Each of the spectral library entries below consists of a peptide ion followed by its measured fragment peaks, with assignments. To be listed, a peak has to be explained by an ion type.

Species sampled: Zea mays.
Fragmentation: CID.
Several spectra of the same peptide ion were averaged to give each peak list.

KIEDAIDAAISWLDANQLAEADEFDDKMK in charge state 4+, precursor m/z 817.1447
[
[927.467,100] = b9
[976.934,43] = y17++
[920.397,43] = y16++
[856.431,40] = b8
[1113.490,37] = y19++
[785.393,28] = b7
[1069.977,26] = y18++
[1127.584,22] = b11
[1040.552,21] = b10
[557.283,15] = b5
[1027.426,14] = y8
[1109.570,14] = b11-H2O
[1098.456,12] = y9
[862.885,11] = y15++
[428.719,11] = b8++
[1298.544,11] = y11
[670.369,11] = b6
[564.292,11] = b11++
[783.359,10] = y6
[827.367,9] = y14++
[899.471,9] = a9
[1227.507,9] = y10
[555.283,9] = b11-H2O++
[274.113,9] = internal SW
[713.984,9] = y18+++ 13C
[713.652,6] = y18+++
]
Conf.: 99%

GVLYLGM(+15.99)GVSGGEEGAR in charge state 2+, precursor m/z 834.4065
[
[1122.475,100] = y12
[762.331,82] = y8
[918.421,79] = y10
[546.325,68] = b5
[518.324,65] = a5
[699.810,63] = y14++
[618.279,56] = y6
[825.885,56] = precursor-NH3++
[906.471,46] = b9
[1065.459,46] = y11
[433.239,38] = b4
[675.300,31] = y7
[1235.570,29] = y13
[756.353,26] = y15++
[405.243,22] = a4
[543.255,19] = y5-H2O
[993.498,18] = b10
[807.410,16] = b8
]
Conf.: 99%

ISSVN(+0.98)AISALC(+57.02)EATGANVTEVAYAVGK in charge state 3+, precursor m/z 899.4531
[
[937.486,100] = y9
[686.363,39] = b7
[608.331,35] = y6
[707.401,34] = y7
[836.440,31] = y8
[537.294,27] = y5
[1150.593,27] = y11
[957.513,26] = b10
[1036.553,25] = y10
[374.233,23] = y4
[844.428,22] = b9
[668.354,21] = b7-H2O
[555.268,16] = b6-H2O
[826.420,16] = b9-H2O
[1278.654,16] = y13
[690.351,13] = y14++
[773.394,13] = b8
[369.208,12] = b4-H2O
[893.773,12] = precursor-NH3+++
[303.197,11] = y3
[755.381,10] = b8-H2O
]
Conf.: 99%